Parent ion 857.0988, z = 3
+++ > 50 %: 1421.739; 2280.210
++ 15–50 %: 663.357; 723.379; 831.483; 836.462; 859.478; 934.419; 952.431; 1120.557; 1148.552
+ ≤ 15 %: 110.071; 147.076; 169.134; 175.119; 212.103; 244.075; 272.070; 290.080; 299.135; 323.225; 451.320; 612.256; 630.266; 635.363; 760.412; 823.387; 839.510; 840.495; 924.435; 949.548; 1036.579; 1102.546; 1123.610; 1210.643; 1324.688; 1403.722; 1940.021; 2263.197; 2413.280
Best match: EC(+57.02)PSRPPQPVPNSSSLLGSLFGSR
Confidence: firm
Formula: C110H177N33O36S
Mass error: -0.3 ppm
Matched intensity: 78%
Precursor neutral mass: 2568.275 Da
Fragment ions:
| m/z | ion |
|---|---|
| 2280.21 | y22 |
| 1421.74 | y14 |
| 723.38 | y7 |
| 663.36 | int. PSRPPQ |
| 1120.56 | a10 |
| 1148.55 | b10 |
| 836.46 | y8 |
| 952.43 | b8 |
| 934.42 | b8-H2O |
| 1210.64 | y12 |
| 290.08 | b2 |
| 1036.58 | y10 |
| 1403.72 | y14-H2O |
| 1123.61 | y11 |
| 2263.20 | y22-NH3 |
| 949.55 | y9 |
| 212.10 | int. PN |
| 1324.69 | y13 |
| 272.07 | b2-H2O |
| 1940.02 | y19 |
| 175.12 | y1 |
| 924.44 | a8 |
| 630.27 | b5 |
| 612.26 | b5-H2O |
| 299.14 | int. PNS |

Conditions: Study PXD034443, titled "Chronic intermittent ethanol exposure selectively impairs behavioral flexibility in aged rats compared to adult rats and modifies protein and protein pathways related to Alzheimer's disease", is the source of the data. The sample was taken from Rattus norvegicus. The protease used was trypsin. Instrument = Q Exactive HF.